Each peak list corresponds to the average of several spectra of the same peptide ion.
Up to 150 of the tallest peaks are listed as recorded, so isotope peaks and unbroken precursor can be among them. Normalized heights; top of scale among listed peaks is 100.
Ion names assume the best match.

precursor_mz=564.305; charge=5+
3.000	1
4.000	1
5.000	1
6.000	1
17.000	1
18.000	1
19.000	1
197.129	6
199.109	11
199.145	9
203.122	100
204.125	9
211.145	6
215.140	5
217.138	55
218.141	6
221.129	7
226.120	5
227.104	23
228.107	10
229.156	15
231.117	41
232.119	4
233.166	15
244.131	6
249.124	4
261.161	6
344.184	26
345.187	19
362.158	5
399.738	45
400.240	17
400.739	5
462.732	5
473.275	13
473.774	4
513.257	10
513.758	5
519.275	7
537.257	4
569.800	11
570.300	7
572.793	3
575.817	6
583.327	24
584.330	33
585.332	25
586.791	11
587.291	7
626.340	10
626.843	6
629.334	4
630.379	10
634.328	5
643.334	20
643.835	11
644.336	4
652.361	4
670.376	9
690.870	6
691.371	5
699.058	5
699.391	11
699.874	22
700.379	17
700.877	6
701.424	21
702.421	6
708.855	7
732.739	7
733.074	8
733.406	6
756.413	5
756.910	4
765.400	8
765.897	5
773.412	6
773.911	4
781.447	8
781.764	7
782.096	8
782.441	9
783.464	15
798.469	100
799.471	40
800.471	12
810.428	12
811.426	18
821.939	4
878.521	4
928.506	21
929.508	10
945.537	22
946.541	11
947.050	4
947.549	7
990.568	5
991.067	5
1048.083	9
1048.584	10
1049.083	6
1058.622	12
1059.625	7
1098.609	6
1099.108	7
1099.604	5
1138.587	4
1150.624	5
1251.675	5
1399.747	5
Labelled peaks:
  630.379 y5
  798.469 y7
  399.738 y7++
  945.537 y8
  473.275 y8++
  1058.622 y9
  878.521 y15++
  990.568 y17++
  1048.083 y18++
  699.058 y18+++
  1098.609 y19++
  732.739 y19+++
  781.764 y20+++
  231.117 b2
  362.158 b3
  229.156 y2-NH3
  781.447 y7-NH3
  928.506 y8-NH3
  203.122 a2
  197.129 int PV
  215.140 int TI
  221.129 int FT-CO
  233.166 int LF-CO
  249.124 int FT
  261.161 int LF
  652.361 int PAMRPV
  204.125 a2 iso1
  232.119 b2 iso1
  400.240 y7++ iso1
  400.739 y7++ iso2
  473.774 y8++ iso1
  699.391 y18+++ iso1
  733.074 y19+++ iso1
  733.406 y19+++ iso2
  782.096 y20+++ iso1
  782.441 y20+++ iso2
  799.471 y7 iso1
  800.471 y7 iso2
  929.508 y8-NH3 iso1
  946.541 y8 iso1
  947.549 y8 iso2
  991.067 y17++ iso1
  1048.584 y18++ iso1
  1049.083 y18++ iso2
  1059.625 y9 iso1
  1099.108 y19++ iso1
  1099.604 y19++ iso2
Top hit: MVMLFTN[+0.9840]SHTIRDVILFPAMRPVK (prob. 99%)
PTMs: deamidation on N7
Calculated monoisotopic mass: 2816.4904 Da
Matched intensity: 53%
Bonds covered: 11 of 23
Order taken from the database: M1-V2, S8-H9, T10-I15, P18-A19, M20-K24

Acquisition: The sample was taken from Escherichia coli. Frag. method: HCD.